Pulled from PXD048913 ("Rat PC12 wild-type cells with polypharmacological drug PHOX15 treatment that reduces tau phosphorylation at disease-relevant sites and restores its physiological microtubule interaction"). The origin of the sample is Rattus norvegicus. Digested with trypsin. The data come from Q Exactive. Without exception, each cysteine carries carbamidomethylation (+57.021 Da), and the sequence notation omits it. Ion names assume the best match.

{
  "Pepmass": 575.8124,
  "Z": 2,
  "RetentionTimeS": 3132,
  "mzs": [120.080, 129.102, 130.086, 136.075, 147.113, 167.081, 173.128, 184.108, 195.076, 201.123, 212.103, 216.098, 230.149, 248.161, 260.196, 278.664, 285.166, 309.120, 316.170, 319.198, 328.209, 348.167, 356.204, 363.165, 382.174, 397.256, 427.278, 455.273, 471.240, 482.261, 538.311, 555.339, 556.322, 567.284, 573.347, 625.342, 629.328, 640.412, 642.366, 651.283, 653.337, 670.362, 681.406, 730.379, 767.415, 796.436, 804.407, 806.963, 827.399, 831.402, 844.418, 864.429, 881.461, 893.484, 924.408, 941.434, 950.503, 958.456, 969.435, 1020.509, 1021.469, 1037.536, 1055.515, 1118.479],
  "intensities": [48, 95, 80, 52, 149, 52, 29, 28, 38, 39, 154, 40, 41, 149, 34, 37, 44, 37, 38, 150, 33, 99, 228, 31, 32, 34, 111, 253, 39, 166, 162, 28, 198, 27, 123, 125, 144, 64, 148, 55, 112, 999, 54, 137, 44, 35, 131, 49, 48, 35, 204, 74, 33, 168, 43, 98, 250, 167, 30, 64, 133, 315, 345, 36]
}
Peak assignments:
- 129.102: y1-H2O
- 130.086: y1-NH3
- 147.113: y1
- 173.128: a2
- 201.123: b2
- 230.149: a3
- 260.196: y2
- 397.256: y3
- 681.406: y6
- 796.436: y7
- 893.484: y8
- 950.503: y9
- 1020.509: y10-NH3
- 1037.536: y10
Peptide: ISGPDANVHLK [99%]
Elemental formula: C50H83N15O16
Matched intensity: 20%
Backbone bonds with an ion: 8 of 10
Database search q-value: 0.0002
Source protein: AHNAK nucleoprotein (Ahnak, A0ABK0LFP9)
Location: 4716-4726
Species: Rattus norvegicus